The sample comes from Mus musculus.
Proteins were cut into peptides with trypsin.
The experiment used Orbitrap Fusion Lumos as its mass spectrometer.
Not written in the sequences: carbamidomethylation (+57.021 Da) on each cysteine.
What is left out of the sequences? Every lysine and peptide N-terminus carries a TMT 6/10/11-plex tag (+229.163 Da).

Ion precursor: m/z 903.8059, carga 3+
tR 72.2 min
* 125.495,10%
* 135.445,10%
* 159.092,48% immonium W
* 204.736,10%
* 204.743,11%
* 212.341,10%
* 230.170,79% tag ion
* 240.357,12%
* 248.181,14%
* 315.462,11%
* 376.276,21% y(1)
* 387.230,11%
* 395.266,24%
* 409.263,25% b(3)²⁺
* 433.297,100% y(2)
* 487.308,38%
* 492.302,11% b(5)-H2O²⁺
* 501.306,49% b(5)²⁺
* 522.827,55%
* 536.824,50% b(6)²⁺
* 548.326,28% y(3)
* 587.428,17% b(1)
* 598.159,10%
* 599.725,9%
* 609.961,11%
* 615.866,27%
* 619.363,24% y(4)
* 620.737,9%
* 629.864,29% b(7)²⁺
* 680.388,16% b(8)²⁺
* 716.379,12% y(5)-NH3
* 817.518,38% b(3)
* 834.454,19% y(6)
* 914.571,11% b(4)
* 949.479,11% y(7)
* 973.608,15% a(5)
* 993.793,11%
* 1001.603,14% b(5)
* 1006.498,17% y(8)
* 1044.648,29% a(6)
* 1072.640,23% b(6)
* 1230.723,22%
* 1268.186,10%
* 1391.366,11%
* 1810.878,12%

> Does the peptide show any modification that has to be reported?
Affirmative: deamidation on N17.

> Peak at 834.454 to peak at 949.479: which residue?
Observed difference: 115.025. Matching residue: aspartate (D). Residue mass: 115.027.

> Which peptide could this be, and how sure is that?
KTEPSAWTQDTGDTNAN[Deamidated]GK
Match confidence: 99%
Alternative assignments: none